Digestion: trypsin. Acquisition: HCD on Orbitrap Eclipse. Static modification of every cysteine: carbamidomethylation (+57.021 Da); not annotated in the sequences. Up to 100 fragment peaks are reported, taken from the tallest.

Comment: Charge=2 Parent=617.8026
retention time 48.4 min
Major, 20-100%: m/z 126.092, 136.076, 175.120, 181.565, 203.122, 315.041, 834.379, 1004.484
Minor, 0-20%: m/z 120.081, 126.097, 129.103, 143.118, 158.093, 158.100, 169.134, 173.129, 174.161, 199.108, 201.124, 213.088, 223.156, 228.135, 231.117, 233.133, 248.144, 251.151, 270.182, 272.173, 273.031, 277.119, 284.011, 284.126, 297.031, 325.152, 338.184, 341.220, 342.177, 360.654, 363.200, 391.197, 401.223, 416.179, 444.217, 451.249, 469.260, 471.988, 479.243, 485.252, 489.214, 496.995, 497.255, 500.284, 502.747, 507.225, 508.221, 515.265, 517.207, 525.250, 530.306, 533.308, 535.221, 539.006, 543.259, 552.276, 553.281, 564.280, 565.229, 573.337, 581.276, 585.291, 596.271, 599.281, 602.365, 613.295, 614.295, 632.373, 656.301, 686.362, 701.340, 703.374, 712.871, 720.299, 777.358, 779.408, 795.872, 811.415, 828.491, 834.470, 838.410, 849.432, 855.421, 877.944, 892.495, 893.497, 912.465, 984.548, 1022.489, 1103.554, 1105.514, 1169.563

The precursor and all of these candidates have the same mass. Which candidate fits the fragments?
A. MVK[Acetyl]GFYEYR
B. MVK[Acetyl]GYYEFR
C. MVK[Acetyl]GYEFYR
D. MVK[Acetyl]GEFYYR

C.

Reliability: 0.99
Fragment annotation: 120.081 F immonium, 126.092 K(ac)-NH3 immonium, 136.076 Y immonium, 143.118 K(ac) immonium, 158.093 y1-NH3+, 175.120 y1+, 203.122 a2+, 228.135 internal-K[Acetyl]G, 231.117 b2+, 270.182 internal-VK[Acetyl], 277.119 internal-EF, 338.184 y2+, 391.197 internal-K[Acetyl]GY, 401.223 b3+, 485.252 y3+, 502.747 y7++, 552.276 y8++, 614.295 y4+, 777.358 y5+, 834.379 y6+, 1004.484 y7+, 1103.554 y8+